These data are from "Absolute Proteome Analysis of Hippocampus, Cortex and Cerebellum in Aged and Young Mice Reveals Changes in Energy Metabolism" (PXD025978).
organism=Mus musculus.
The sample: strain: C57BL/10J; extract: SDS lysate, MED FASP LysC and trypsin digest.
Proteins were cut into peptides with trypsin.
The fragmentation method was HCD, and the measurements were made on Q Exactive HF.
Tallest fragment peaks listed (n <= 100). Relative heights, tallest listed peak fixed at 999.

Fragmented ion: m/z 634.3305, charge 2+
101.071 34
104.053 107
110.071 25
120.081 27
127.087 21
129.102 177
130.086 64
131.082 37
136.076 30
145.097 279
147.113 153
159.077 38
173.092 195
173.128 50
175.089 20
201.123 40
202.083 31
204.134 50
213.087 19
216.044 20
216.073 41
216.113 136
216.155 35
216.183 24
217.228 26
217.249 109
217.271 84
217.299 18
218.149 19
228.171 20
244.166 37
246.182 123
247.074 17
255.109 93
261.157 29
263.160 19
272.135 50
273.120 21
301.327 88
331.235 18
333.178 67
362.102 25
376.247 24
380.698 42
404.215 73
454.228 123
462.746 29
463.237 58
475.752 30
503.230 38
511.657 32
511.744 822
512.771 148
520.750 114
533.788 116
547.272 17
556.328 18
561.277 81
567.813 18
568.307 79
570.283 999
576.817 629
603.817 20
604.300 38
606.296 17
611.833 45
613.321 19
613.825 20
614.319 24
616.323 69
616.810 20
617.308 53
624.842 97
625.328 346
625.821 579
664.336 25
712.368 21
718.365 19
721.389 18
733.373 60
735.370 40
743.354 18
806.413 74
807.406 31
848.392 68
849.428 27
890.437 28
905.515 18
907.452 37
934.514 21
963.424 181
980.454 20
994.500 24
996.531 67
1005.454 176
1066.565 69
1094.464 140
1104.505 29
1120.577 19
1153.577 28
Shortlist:
1. DRFQGRFDVK: 0.99
Error: -0.4 ppm; Share of listed intensity explained: 44%; Cleavages seen: 6 of 9; Taxon: Mus musculus; Order not fixed by the main ion series: F3-R6
Labelled peaks:
101.07: Q immonium
120.08: F immonium
129.10: y1-H2O
130.09: y1-NH3
147.11: y1
228.17: y2-H2O
246.18: y2
255.11: b2-NH3
272.14: b2
380.70: b6++
454.23: b7++
503.23: b8-NH3++
511.74: b8++
561.28: b9++
567.81: y9-H2O++
568.31: y9-NH3++
576.82: y9++
625.33: parent-H2O++
625.82: parent-NH3++
743.35: b6-NH3
890.44: b7-NH3
907.45: b7
996.53: y8
1005.45: b8-NH3